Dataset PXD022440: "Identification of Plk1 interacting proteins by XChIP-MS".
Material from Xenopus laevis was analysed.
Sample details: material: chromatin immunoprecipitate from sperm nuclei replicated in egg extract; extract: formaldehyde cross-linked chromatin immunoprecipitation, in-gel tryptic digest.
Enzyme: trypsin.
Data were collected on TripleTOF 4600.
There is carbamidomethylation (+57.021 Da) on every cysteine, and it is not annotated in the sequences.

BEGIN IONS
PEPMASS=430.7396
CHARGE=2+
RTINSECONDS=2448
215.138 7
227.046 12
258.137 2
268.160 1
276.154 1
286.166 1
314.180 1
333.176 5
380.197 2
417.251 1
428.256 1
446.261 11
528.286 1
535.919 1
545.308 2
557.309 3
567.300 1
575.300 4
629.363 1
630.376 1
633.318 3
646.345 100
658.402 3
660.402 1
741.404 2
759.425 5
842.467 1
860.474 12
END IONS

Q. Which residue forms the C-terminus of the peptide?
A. K, that is, lysine.

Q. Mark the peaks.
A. b2 215.138 | b3-H2O 268.160 | y2 276.154 | y3 333.176 | y4-H2O 428.256 | y4 446.261 | y5 575.300 | y6 646.345 | y7-H2O 741.404 | y7 759.425 | prec 860.474

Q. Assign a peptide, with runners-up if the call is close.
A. TIAELGEK [almost certain]

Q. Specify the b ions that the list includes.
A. b2.

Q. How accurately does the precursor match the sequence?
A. The calculated value is m/z 430.7398, and the resulting error is -0.5 ppm.

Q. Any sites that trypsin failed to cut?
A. Zero missed sites.

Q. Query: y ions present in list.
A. y2, y3, y4, y5, y6 and y7.